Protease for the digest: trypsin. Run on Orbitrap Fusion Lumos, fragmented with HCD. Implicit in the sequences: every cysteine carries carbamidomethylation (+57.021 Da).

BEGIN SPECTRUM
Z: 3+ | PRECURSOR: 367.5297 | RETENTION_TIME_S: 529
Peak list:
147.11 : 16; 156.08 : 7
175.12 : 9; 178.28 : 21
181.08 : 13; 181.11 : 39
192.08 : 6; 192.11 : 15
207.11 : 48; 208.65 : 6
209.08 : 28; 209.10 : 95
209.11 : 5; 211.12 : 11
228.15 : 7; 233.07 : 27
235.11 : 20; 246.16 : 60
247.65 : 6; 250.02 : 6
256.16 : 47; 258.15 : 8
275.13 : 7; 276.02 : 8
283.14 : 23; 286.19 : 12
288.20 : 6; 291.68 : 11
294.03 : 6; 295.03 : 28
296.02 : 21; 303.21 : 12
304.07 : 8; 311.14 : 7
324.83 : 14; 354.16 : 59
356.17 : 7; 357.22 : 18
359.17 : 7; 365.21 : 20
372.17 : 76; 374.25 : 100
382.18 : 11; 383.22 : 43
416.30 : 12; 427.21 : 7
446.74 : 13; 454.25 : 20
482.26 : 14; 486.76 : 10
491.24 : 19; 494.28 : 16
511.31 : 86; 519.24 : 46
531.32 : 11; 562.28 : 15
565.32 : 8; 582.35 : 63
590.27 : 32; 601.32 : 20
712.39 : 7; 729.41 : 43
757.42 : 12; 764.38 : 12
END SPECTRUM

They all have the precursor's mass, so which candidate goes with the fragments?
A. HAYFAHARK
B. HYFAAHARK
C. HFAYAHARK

Best fit: A

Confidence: 99%
Explained peaks: y3 = 374.25, b2 = 209.10, y4 = 511.31, b3 = 372.17, y5 = 582.35, b3-18 = 354.16, AY-28 internal = 207.11, y4^2 = 256.16, b4 = 519.24, y6 = 729.41, a2 = 181.11, b5 = 590.27, YF-28 internal = 283.14, y6^2 = 365.21, AY internal = 235.11, a4 = 491.24, y3-17 = 357.22, y1 = 147.11, y4-17 = 494.28, a5 = 562.28, y8^2 = 482.26, y7^2 = 446.74, y2 = 303.21, y2-17 = 286.19, AYF internal = 382.18, y5^2 = 291.68, y5-17 = 565.32, AR internal = 228.15, y6-17 = 712.39, FAH internal = 356.17, YF internal = 311.14, FAHA internal = 427.21, y4-17^2 = 247.65